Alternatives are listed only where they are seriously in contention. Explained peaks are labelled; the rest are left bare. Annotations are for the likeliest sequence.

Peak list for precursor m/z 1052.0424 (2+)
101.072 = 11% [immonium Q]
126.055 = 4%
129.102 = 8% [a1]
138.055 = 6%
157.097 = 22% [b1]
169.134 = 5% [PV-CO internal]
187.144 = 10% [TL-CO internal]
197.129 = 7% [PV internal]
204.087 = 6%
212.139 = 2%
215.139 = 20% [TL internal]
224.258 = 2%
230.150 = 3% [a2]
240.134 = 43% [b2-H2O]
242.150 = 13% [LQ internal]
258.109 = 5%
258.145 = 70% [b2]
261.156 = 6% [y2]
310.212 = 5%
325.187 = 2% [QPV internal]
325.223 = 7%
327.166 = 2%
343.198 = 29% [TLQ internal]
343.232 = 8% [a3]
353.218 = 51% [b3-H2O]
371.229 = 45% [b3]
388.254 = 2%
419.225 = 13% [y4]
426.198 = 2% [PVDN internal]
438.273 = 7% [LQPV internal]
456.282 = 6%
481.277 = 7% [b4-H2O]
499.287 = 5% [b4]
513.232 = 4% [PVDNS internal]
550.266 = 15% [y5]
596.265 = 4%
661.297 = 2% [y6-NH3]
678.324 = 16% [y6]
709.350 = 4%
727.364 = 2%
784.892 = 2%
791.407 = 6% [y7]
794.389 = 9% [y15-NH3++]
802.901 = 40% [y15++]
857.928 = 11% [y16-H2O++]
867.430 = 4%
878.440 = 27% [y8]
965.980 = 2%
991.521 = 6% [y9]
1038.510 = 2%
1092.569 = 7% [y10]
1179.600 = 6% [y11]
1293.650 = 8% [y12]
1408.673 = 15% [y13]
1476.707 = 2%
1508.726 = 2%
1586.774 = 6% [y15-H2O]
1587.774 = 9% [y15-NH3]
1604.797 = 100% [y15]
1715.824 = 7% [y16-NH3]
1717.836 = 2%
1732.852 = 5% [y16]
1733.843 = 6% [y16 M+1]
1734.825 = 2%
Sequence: (carb)-LTLQPVDNSTISLQMGTNK
Confidence: very strong, 99%
Bonds covered: 15 of 18
Taxon: Homo sapiens
Residues whose order the peaks leave open: P5-V6, G16-T17, N18-K19

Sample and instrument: The analysed material came from Homo sapiens. Sample details: material: cells; strain: 143B.TK- and its rho0 derivative (mixed); method: SILAC labelling, Q Exactive; silac mix: rho0 cells versus parental 143B.TK- cells. enzyme=trypsin. Fragmentation mode: HCD.